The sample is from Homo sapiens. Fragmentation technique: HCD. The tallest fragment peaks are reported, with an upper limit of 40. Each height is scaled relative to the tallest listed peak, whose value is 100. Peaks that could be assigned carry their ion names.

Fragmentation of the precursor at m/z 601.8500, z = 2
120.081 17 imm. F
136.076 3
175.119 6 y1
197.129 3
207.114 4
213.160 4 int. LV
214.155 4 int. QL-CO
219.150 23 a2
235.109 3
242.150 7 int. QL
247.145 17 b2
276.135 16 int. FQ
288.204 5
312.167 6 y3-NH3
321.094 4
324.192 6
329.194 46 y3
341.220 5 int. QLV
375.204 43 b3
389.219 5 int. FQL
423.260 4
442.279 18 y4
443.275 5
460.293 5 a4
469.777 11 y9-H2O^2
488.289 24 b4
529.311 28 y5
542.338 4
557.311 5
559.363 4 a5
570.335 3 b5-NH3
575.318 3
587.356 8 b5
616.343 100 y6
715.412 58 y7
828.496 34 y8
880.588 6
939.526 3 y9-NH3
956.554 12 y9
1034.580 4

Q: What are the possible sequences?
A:
* VFQLVSSLPGR, firm

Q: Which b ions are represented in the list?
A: b2, b3, b4 and b5.